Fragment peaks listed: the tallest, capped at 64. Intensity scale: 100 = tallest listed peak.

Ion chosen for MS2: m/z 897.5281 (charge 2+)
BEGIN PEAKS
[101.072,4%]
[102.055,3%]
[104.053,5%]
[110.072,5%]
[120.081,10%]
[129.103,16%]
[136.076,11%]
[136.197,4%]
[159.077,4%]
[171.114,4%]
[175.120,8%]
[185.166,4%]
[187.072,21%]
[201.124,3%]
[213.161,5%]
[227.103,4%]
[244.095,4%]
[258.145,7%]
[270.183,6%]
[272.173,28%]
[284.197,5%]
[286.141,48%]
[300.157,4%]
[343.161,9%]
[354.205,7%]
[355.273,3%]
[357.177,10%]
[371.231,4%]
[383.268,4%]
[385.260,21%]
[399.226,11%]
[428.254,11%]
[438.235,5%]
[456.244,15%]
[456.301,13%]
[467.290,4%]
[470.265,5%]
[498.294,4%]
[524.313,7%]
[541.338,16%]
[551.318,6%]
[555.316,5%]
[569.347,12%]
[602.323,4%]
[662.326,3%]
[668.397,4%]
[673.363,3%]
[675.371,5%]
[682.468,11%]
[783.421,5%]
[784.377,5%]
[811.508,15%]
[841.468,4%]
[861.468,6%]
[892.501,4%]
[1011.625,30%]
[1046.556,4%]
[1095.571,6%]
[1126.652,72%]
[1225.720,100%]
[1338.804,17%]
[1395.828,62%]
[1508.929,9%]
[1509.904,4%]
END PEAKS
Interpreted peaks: y11 at 1225.720, y10 at 1126.652, y13 at 1395.828, b3 at 286.141, y9 at 1011.625, y2 at 272.173, y3 at 385.260, b2 at 187.072, y12 at 1338.804, y7 at 811.508, b5 at 456.244, a5 at 428.254, y6 at 682.468, b4 at 399.226, y1 at 175.120, a3 at 258.145, b6-H2O at 551.318, internal VLG at 270.183, internal LGI at 284.197, internal VL at 213.161, y10-NH3²⁺ at 555.316, b8 at 783.421, b5-H2O at 438.235, a4 at 371.231, internal LG at 171.114, a2 at 159.077, b7 at 668.397, internal VL-CO at 185.166, internal VLGI at 383.268, internal LS at 201.124, imm. E at 102.055
Best hit: GEVLGIVDLSELLALPR [0.99]
PTMs: none | Formula: C81H140N20O25 | Calculated monoisotopic mass: 1793.0299 Da | Mass error: +6.6 ppm | Matched intensity: 72% | Cleavages seen: 12 of 16 | Protein match: Chemotaxis protein CheA (cheA-3, Q72AC5) | Residues: 997-1013 | Species: Nitratidesulfovibrio vulgaris | Order taken from the database: G1-E2, L9-S10, L12-A14

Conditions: The study covers Nitratidesulfovibrio vulgaris str. Hildenborough and Methanococcus maripaludis S2. Sample details: material: whole cells; medium: CCMA medium, anaerobic, 37 °C; time: stationary phase. Cleavage enzyme: trypsin. Spectra from Orbitrap Exploris 480, fragmentation method HCD.